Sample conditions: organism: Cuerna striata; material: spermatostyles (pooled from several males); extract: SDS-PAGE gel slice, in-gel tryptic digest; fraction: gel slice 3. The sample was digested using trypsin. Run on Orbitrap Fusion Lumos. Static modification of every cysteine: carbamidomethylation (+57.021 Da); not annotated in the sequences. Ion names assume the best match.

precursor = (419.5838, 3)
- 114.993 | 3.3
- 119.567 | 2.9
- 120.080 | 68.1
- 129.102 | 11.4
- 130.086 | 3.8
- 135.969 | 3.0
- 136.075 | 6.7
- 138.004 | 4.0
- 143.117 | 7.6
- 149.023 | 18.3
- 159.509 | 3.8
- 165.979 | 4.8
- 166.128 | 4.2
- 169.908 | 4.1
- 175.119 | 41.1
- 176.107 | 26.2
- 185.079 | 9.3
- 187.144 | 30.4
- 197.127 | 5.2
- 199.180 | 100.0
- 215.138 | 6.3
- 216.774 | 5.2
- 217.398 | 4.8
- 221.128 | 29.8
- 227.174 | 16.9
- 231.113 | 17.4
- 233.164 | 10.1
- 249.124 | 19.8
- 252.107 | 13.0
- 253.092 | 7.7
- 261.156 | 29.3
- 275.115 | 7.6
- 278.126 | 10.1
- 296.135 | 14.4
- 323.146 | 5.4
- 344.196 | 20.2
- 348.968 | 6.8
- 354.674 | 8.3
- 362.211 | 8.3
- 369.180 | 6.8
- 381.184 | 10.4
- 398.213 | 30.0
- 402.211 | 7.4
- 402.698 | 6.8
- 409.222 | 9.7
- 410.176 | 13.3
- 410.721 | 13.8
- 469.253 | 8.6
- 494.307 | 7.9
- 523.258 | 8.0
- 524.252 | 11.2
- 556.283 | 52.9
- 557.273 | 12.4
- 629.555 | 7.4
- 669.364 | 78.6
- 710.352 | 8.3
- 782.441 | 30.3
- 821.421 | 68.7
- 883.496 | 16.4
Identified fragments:
y2 261.156
y3 398.213
y4 469.253
y5 556.283
y6 669.364
y7 782.441
y8 883.496
b2 227.174
y1-H2O 129.102
y1-NH3 130.086
y3-NH3 381.184
a2 199.180
int TI-CO 187.144
int TI-H2O 197.127
int TI 215.138
int FT-CO 221.128
int FT-H2O 231.113
int FT 249.124
int HN 252.107
int SAH-H2O 278.126
int SAH 296.135
int AHN 323.146
int SAHN 410.176
imm F 120.080
Candidate sequences:
  LIFTILSAHNK [99%]
Elemental formula: C59H97N15O15; Precursor error: +0.6 ppm; Intensity explained: 62%; Bonds covered: 8 of 10; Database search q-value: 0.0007